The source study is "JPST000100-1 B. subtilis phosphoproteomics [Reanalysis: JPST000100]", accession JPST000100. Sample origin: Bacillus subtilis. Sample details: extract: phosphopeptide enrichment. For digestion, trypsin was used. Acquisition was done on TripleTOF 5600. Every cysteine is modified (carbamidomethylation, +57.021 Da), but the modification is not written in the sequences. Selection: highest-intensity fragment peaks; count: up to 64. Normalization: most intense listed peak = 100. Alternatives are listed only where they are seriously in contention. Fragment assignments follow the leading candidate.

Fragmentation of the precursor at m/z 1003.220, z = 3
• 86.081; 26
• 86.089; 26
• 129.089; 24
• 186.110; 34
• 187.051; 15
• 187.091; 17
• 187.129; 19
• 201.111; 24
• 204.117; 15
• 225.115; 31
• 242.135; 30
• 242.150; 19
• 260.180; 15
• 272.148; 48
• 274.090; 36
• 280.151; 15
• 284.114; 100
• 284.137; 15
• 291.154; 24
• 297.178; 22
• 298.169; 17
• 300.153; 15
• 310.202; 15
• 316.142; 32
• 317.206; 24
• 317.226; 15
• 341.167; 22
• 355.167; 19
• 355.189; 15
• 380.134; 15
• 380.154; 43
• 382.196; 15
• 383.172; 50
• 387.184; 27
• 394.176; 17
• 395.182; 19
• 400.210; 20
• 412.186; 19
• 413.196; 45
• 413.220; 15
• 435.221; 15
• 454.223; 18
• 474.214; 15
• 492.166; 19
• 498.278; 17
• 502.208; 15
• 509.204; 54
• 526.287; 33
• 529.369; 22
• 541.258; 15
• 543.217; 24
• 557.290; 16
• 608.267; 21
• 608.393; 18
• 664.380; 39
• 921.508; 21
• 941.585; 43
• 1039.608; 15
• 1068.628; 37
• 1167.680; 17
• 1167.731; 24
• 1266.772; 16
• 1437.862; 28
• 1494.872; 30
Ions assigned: b2 at 242.15 | y4 at 454.22 | y9-NH3(2+) at 526.29 | y8 at 921.51
Top hit: LQTGLISDAIDVSVTGGNVVFTRPIYSGK (0.60)